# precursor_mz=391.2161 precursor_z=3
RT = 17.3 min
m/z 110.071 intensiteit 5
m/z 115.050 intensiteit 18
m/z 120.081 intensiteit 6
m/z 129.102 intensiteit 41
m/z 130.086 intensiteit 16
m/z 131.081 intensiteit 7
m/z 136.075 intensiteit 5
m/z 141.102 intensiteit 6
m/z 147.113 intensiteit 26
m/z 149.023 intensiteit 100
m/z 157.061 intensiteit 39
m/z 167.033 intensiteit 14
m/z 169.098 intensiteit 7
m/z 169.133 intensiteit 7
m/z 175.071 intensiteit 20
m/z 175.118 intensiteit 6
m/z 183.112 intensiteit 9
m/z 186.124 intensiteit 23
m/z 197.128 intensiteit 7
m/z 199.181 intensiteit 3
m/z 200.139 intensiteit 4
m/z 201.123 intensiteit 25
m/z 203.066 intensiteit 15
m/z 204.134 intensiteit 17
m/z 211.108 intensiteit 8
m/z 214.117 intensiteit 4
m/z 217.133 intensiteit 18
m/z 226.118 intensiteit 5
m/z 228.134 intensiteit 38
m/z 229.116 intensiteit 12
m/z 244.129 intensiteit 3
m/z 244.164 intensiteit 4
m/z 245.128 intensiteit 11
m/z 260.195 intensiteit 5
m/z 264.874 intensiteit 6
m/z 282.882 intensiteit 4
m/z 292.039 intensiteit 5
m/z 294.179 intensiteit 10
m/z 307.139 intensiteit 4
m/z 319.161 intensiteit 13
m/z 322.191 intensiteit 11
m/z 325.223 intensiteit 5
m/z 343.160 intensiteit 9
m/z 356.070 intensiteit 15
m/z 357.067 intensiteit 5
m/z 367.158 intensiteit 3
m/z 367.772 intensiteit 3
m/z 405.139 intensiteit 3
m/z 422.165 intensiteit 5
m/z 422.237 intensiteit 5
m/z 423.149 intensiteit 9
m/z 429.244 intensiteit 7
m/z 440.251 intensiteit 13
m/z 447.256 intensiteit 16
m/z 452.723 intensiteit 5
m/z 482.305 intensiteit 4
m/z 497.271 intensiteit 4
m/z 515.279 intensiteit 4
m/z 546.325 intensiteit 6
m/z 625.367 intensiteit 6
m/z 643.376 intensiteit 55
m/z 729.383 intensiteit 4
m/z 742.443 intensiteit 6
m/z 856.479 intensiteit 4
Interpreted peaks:
| m/z | ion |
|---|---|
| 643.38 | y6 |
| 129.10 | y1-H2O |
| 147.11 | y1 |
| 186.12 | y2-H2O |
| 175.07 | a2 |
| 204.13 | y2 |
| 447.26 | y4 |
| 130.09 | y1-NH3 |
| 203.07 | b2 |
| 319.16 | y3 |
| 440.25 | int PVKD |
| 322.19 | y6++ |
| 343.16 | int DLN |
| 429.24 | y4-H2O |
| 625.37 | y6-H2O |
| 742.44 | y7 |
| 546.33 | y5 |
| 325.22 | int PVK |
| 497.27 | int PVKDG |
Peptide call: SDLNVPVKDGK
Confidence: 0.99
PTMs: none
Monoisotopic mass: 1170.6245 Da
Error: +1.7 ppm
Bonds covered: 8 of 10
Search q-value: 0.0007
Stretches of unproven order: S1-D2, L3-N4

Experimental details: Protein digestion was performed with trypsin. Spectra were acquired by HCD fragmentation; the instrument was Q Exactive.